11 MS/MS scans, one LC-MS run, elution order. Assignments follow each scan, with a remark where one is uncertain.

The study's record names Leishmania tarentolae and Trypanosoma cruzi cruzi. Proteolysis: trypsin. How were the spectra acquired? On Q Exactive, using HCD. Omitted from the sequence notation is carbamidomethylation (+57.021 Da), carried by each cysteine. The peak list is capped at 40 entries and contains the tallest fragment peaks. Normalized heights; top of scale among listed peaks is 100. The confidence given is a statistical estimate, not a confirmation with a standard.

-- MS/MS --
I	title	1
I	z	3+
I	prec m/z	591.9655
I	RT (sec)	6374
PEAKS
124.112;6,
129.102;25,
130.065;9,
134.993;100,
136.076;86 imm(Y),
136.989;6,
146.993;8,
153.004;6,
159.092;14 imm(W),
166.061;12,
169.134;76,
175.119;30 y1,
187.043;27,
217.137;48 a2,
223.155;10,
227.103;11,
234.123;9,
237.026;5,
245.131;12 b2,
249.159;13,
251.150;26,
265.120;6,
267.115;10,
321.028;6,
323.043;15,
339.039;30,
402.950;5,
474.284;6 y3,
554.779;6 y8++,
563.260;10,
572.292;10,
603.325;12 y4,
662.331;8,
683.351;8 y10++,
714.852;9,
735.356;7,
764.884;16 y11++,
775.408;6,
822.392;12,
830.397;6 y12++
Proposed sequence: LMYEKSFRDEWLR selected as M+1
Probability correct: 0.99

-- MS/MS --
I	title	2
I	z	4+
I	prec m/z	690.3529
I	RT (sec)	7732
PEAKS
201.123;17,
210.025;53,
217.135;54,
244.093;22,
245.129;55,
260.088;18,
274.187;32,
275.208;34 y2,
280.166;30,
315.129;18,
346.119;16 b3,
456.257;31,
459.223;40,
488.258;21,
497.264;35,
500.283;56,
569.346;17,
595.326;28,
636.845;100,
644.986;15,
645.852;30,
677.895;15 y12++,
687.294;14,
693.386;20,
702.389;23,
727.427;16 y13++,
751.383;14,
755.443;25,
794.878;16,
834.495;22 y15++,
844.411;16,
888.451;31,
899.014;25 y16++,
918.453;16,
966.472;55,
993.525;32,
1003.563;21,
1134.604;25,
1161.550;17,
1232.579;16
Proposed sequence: ANCTNGEDVETLVSHALTSVRIDKK selected as M+1
Probability correct: 0.90

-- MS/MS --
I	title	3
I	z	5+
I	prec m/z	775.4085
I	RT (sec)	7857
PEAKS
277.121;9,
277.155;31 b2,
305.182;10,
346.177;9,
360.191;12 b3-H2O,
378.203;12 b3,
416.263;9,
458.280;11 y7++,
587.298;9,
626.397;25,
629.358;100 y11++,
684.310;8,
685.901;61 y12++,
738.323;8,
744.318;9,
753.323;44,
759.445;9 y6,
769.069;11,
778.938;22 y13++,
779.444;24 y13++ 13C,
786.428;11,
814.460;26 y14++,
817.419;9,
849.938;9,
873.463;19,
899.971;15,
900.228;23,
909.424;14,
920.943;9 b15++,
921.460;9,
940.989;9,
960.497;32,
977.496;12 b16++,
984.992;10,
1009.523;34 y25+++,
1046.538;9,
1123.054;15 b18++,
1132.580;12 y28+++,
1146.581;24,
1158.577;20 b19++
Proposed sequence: IYTVIQQPDHQRTEMLYQAWLGGLDRPYVRPK selected as M+1
Probability correct: 0.90

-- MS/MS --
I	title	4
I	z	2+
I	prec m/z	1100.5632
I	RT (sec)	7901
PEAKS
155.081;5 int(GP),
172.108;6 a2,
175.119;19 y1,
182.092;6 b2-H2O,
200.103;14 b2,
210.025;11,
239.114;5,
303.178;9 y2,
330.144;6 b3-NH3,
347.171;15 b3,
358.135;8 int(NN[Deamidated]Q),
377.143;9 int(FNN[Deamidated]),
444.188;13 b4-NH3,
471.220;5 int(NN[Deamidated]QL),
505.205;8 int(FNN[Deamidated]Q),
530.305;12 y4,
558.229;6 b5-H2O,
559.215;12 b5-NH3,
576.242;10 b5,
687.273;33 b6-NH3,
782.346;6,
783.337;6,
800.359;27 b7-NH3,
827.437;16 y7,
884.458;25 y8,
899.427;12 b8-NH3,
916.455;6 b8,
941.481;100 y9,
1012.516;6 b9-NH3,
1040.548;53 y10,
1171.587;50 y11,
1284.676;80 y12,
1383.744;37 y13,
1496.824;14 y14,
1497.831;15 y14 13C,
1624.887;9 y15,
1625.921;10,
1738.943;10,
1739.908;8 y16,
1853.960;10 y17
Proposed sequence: QAFNN[Deamidated]QLVLMVGGPAEQVQR
Probability correct: 0.85
Could also be: QAFN[Deamidated]NQLVLMVGGPAEQVQR (0.10)

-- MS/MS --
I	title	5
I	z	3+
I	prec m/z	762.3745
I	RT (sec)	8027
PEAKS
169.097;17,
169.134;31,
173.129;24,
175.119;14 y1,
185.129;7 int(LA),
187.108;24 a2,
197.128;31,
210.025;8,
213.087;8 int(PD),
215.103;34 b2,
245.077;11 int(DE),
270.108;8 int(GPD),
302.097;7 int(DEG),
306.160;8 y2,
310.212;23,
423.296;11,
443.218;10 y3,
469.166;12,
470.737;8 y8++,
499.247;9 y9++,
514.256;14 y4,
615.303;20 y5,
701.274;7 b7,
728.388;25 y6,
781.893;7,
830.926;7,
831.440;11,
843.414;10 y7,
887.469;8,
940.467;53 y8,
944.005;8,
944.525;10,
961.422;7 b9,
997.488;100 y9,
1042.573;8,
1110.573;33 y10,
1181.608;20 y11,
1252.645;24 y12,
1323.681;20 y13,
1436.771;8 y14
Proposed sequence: VDEGDNAFLAAALGPDLTAHMR selected as M+1
Probability correct: 0.99

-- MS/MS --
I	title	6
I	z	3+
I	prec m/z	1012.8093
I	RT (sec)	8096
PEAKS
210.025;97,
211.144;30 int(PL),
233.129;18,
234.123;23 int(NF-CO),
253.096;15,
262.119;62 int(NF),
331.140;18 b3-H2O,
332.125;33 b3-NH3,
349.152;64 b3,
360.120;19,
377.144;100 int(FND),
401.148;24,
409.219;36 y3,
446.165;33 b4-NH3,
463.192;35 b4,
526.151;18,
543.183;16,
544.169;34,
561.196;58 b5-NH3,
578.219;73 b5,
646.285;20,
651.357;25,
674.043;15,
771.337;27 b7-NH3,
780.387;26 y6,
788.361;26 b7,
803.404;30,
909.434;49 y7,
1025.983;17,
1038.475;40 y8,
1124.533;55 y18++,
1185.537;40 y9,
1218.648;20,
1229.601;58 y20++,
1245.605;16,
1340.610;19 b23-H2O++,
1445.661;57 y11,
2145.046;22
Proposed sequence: SNFNDPLPVSFRSEPYFEEEIEAYR selected as M+1
Probability correct: 0.90

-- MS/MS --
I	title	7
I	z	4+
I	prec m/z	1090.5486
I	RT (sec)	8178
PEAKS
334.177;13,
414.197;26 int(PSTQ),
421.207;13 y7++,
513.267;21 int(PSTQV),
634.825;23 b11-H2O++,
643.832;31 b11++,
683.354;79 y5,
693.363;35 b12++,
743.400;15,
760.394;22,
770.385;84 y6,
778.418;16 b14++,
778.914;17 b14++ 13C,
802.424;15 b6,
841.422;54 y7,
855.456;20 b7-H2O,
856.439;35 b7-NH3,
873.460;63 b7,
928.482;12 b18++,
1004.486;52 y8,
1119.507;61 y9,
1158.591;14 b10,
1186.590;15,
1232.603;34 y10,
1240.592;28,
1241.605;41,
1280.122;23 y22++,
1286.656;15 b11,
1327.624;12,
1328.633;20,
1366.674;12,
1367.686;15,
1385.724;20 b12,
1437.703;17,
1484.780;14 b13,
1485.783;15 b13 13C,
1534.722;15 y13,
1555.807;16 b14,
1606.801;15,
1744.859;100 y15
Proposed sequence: QLLFHYAPSTQVVAATAGMYYATKPLSSQLDYASPYTFR selected as M+2
Probability correct: 0.90

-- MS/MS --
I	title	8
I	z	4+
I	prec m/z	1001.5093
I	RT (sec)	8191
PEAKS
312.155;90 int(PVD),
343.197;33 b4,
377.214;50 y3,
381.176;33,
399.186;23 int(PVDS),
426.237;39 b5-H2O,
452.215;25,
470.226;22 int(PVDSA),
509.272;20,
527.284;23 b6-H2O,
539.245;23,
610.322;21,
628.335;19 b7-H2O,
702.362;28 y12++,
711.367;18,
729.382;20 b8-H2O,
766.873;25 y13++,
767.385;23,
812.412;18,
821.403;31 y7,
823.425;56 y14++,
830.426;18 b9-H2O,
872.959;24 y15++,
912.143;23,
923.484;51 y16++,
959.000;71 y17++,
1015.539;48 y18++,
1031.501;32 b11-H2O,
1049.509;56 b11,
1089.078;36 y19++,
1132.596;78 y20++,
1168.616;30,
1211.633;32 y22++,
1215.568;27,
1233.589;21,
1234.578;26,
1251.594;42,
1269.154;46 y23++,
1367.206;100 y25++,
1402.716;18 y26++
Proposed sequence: AAVTTTTTTNSM[Oxidation]APVDSASFLATVLEPERTVSLEDTTR selected as M+3
Probability correct: 0.90

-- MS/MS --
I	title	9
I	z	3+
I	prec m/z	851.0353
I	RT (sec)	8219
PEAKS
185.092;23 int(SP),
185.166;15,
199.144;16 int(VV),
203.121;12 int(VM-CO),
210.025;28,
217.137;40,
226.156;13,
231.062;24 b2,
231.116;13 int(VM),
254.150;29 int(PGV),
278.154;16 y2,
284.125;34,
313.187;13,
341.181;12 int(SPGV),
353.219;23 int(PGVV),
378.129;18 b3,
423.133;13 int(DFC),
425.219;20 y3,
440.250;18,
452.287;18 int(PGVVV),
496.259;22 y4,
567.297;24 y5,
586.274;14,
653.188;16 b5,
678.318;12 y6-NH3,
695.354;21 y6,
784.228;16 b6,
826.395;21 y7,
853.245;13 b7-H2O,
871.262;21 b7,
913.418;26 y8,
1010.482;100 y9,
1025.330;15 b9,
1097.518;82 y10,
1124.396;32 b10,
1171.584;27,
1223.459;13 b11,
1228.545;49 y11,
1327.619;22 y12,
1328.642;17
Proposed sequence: DDFCDMSPGVVVMSPSMQAAFMK selected as M+1
Probability correct: 0.99

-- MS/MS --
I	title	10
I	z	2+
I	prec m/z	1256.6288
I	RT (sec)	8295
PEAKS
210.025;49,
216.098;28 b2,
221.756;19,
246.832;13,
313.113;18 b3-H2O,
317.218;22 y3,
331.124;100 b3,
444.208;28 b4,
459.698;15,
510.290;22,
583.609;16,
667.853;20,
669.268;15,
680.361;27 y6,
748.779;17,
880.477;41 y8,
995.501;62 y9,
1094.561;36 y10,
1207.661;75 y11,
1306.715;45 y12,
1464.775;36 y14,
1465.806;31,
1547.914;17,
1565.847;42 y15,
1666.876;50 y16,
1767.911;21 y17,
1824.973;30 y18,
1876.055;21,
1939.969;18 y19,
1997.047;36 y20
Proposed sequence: TNDLAGDGTTTSAVLVDSIFSEGLK selected as M+1
Probability correct: 0.99

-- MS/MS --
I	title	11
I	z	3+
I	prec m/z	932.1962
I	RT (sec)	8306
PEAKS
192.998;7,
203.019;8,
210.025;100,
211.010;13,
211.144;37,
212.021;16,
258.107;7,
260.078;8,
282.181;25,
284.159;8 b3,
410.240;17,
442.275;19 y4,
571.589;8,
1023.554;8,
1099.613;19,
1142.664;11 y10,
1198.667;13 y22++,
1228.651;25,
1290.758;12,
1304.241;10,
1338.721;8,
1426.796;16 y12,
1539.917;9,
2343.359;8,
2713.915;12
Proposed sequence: SVPLAQGLDASTLIHFTNLLMKPGLR selected as M+2
Probability correct: 0.60
Could also be: other (0.40)